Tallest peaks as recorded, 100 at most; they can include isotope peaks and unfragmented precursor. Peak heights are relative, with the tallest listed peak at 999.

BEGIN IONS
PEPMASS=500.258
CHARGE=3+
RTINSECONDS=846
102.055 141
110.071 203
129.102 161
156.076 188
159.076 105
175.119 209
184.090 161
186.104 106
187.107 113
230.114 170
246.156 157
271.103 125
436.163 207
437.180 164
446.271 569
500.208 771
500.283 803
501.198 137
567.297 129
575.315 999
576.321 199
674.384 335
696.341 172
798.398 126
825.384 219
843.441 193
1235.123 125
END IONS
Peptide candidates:
1) ANRPQEEVESIAR, 99%
Formula: C61H103N21O23
Calculated monoisotopic mass: 1497.7536 Da
Cleavages seen: 7 of 12
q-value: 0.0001
Measured neutral mass: 1497.752 Da
Peptide ends: one end was not made by the enzyme
Peak assignments: 575.315: y5 | 446.271: y4 | 674.384: y6 | 825.384: b7 | 175.119: y1 | 576.321: y5+i | 696.341: b6 | 246.156: y2 | 102.055: immonium E | 567.297: b5

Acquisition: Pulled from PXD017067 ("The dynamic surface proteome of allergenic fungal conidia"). Proteins were digested with trypsin. Mass spectrometer: Q Exactive.